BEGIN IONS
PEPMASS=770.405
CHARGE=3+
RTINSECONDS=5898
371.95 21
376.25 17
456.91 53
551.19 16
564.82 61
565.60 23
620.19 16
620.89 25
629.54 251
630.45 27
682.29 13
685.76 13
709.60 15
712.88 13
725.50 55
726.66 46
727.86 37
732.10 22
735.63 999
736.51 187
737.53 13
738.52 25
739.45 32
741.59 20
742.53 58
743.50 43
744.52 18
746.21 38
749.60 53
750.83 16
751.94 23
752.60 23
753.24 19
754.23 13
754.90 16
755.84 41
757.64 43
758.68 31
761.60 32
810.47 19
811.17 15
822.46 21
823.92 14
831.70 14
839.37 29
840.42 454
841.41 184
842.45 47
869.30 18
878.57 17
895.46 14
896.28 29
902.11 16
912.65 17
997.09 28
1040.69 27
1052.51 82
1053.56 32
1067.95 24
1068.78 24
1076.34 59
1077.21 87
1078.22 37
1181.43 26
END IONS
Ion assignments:
| m/z | ion |
|---|---|
| 742.53 | y4 |
| 564.82 | y8++ |
| 629.54 | y9++ +E |
| 735.63 | y11++ +PD |
| 997.09 | y16++ |
| 840.42 | b6 |
| 1052.51 | b8 +PD |
| 1181.43 | b9 +E |
| 822.46 | b6-H2O |
| 841.41 | b6 iso1 |
| 1053.56 | b8 iso1 |
Peptide call: [TMT6plex]-SSFSSDPDESEGIPLK[TMT6plex]R, 0.99
Elemental formula: C94[13C]8H163N23[15N]2O35
Protein match: Isoform Short of Proliferation marker protein Ki-67 (MKI67, P46013-2)
Observed mass: 2308.193 Da
Order not shown by the fragments: S2-D6, P7-D8, S10-I13, P14-R17

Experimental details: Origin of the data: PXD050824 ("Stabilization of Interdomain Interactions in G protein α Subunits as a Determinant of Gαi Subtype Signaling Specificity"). The sample under study is from Homo sapiens. On-bead tryptic digestion of proximity-labeled proteins, TMT 11-plex labeling, high-pH reversed-phase fractionation into eight fractions; nanoLC C18 50 cm, Orbitrap Fusion with multinotch SPS-MS3 quantitation. Digestion protease: trypsin. Fragmentation by CID; spectra measured on Orbitrap Fusion. Expect fragment mass errors of up to 0.5 m/z.